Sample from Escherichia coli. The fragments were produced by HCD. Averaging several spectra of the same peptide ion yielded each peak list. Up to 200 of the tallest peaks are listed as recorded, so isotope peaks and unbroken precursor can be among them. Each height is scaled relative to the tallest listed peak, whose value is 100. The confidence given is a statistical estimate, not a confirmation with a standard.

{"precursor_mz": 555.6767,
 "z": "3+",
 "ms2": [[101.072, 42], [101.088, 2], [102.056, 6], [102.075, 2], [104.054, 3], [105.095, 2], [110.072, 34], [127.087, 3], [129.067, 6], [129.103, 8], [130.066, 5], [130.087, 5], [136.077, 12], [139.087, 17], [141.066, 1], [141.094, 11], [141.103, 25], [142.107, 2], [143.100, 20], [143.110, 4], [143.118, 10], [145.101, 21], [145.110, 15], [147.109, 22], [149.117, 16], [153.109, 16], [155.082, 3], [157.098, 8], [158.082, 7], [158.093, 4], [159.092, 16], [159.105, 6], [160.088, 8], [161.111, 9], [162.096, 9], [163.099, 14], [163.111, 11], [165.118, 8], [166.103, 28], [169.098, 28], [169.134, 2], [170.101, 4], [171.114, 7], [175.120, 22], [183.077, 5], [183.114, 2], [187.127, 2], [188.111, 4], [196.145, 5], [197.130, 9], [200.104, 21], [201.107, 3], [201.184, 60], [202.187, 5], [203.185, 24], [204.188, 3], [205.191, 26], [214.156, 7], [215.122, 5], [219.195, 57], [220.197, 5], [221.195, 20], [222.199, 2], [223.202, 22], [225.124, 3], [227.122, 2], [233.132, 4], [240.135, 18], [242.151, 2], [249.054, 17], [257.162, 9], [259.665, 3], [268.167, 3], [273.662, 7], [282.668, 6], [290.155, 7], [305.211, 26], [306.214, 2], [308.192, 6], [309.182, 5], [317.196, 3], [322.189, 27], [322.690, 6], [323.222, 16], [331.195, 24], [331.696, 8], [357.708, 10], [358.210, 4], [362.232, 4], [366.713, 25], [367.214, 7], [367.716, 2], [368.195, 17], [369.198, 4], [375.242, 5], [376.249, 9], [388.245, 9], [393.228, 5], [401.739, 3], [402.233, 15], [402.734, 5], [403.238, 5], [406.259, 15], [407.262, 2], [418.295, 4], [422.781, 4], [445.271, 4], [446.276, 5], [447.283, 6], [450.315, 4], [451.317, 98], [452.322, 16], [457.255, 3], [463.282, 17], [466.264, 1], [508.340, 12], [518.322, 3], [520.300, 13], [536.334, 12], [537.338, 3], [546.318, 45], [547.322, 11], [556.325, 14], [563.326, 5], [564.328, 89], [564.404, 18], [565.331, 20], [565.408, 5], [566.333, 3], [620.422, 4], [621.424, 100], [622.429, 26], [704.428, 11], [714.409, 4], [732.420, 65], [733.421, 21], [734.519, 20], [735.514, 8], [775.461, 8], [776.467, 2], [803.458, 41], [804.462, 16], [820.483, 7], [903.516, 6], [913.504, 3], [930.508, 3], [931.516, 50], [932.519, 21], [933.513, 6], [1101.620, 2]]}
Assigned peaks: 451.317 -> y1 +K[iTRAQ8plex], 564.404 -> y2 +L, 621.424 -> y3 +G, 406.259 -> b1 +[iTRAQ8plex]-T, 463.282 -> b2 +G, 564.328 -> b3 +T, 732.420 -> b5 +PA, 803.458 -> b6 +A, 931.516 -> b7 +Q, 1101.620 -> b9 +IG, 445.271 -> b2-H2O, 546.318 -> b3-H2O, 714.409 -> b5-H2O, 913.504 -> b7-H2O, 536.334 -> a3, 704.428 -> a5, 775.461 -> a6, 903.516 -> a7, 240.135 -> internal PAA, 368.195 -> internal PAAQ, 101.072 -> immonium Q, 305.211 -> tag ion, 102.075 -> immonium Q iso1, 306.214 -> tag ion iso1, 369.198 -> internal PAAQ iso1, 407.262 -> b1 iso1, 452.322 -> y1 iso1, 537.338 -> a3 iso1, 547.322 -> b3-H2O iso1, 565.331 -> b3 iso1, 565.408 -> y2 iso1, 566.333 -> b3 iso2, 622.429 -> y3 iso1, 733.421 -> b5 iso1, 776.467 -> a6 iso1, 804.462 -> b6 iso1, 932.519 -> b7 iso1, 933.513 -> b7 iso2
Sequences that fit:
* [iTRAQ8plex]-TGTPAAQIGLK[iTRAQ8plex], near certain, 99%
Chemical formula: C60[13C]14H129N19[15N]2O21 | Theoretical neutral mass: 1664.0082 Da | Share of listed intensity explained: 43% | Protein match: Periplasmic serine endoprotease DegP (degP, P0C0V0) | Species: Escherichia coli | Order not fixed by the main ion series: P4-A5